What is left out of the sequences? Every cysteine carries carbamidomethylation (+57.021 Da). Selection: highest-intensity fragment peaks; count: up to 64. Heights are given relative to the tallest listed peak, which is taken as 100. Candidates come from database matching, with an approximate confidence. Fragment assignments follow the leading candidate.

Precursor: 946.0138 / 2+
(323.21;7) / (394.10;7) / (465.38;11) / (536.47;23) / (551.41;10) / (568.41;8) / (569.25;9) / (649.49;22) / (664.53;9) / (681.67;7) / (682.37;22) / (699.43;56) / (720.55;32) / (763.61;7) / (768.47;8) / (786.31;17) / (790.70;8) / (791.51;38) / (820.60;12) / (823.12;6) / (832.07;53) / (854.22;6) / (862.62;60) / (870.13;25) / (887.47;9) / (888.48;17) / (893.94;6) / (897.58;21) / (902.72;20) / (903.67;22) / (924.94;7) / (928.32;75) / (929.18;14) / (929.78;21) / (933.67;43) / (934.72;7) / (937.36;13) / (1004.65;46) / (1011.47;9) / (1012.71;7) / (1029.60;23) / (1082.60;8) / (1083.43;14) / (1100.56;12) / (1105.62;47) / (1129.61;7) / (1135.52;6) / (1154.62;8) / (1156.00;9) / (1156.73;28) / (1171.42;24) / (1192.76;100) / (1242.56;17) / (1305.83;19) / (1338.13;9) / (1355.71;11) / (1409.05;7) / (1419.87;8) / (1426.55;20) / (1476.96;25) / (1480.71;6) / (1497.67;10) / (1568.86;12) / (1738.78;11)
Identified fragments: y3 323.21, y4 394.10, y5 465.38, y6 536.47, b6-H2O 568.41, b6-NH3 569.25, y7 649.49, b7-NH3 682.37, b7 699.43, y8 720.55, b8-H2O 768.47, b8 786.31, y9 791.51, y19-H2O++ 823.12, y19++ 832.07, y10 862.62, b9 887.47, y20++ 888.48, y11 933.67, y11 isotope 934.72, prec-H2O++ 937.36, y12 1004.65, b11-H2O 1011.47, b11 1029.60, b12-H2O 1082.60, b12-NH3 1083.43, b12 1100.56, y13 1105.62, b13-NH3 1154.62, b13 1171.42, y14 1192.76, b14 1242.56, y15 1305.83, b15 1355.71, y16 1419.87, b16 1426.55, y17 1476.96, b17-NH3 1480.71, b17 1497.67, b18 1568.86, b20 1738.78
Likeliest peptide: DIGEGNLSTAAAAALAAAAVK(+6.02) (99%)
Mods: a heavy SILAC label on K21; Theoretical neutral mass: 1890.0154 Da; Cleavages seen: 18 of 20; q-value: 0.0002; Observed mass: 1890.013 Da; Stretches of unproven order: G3-E4, A19-V20

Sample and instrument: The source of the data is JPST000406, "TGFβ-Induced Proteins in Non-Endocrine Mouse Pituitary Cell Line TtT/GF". The sample under study is from Mus musculus. Cleaved with trypsin. Acquisition was done on LTQ Orbitrap. The fragment scans are low resolution (about ±0.5 m/z).